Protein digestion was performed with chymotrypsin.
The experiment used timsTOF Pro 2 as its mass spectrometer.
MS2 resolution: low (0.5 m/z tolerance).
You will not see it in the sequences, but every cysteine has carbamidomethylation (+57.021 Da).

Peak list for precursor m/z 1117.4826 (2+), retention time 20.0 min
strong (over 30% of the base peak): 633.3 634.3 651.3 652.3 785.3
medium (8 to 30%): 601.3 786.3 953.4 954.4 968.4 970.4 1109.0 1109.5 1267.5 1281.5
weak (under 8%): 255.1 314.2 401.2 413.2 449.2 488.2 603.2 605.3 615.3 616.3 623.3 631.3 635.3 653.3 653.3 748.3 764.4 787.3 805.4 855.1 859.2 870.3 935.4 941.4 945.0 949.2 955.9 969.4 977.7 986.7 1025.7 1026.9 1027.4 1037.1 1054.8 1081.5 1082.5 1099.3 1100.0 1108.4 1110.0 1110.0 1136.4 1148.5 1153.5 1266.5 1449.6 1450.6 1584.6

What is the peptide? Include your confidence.
1. GQQSSYPGYGQQPAPSSTSGSY (prob. 99%)

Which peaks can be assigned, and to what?
314.2 b3, 401.2 b4, 413.2 y4, 488.2 b5, 601.3 y6, 623.3 a6, 633.3 b6-H2O, 651.3 b6, 652.3 b6 13C, 748.3 b7, 785.3 y8, 786.3 y8 13C, 805.4 b8, 935.4 y10-H2O, 953.4 y10, 968.4 b9, 969.4 b9 13C, 1081.5 y11, 1082.5 y11 13C, 1108.4 parent-H2O^2, 1136.4 b11-NH3, 1153.5 b11, 1266.5 y13, 1281.5 b12, 1449.6 b14, 1450.6 b14 13C

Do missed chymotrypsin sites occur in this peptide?
1, on the C-terminal side of Y9.

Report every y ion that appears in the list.
y4, y6, y8, y10, y11 and y13.

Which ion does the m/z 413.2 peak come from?
Peak at m/z 413.2, assigned y4: the last 4 residues (SGSY), charge 1+.

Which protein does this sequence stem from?
RNA-binding protein FUS (FUS, P35637), residues 92 to 113.